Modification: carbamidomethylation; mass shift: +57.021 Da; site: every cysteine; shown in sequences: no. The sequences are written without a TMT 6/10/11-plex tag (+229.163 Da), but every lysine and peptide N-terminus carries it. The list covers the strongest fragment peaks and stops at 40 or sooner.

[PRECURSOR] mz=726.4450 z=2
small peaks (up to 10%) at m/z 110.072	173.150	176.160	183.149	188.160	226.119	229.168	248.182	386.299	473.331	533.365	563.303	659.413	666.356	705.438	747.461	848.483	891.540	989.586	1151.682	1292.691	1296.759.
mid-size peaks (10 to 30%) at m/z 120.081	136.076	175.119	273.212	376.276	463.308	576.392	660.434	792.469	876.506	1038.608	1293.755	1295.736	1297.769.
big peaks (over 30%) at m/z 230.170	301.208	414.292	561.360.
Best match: ALFVSELSK (almost certain)
Chemical formula: C62[13C]8H116N12[15N]2O18 | Mass error: -3.2 ppm | Explained intensity: 71% | Backbone bonds with an ion: 8 of 8 | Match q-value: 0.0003 | Protein: Complement factor B (CFB, A0ABI7YSR0) | Location: 630-638 | Protein's organism: Felis catus | Residues the ladder does not order: none
Fragment annotation:
230.170  intact tag
301.208  b(1)
414.292  b(2)
561.360  b(3)
376.276  y(1)
792.469  y(5)
120.081  immonium F
273.212  a(1)
463.308  y(2)
660.434  b(4)
576.392  y(3)
1038.608  y(7)
876.506  b(6)
891.540  y(6)
386.299  a(2)
747.461  b(5)
1151.682  y(8)
533.365  a(3)
705.438  y(4)
989.586  b(7)

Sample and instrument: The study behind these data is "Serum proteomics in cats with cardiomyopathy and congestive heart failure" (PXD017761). Material from Felis catus was analysed. The study looks for serum protein biomarkers of feline primary cardiomyopathy with congestive heart failure. Serum from cats with cardiomyopathy and congestive heart failure, cats with asymptomatic cardiomyopathy and healthy cats was compared by TMT-based quantitative proteomics. Each run is a TMT sixplex pool of five samples plus a pooled internal standard. Sample conditions: material: serum. Peptides were generated by digestion with trypsin. Measurements were performed with Q Exactive as the instrument.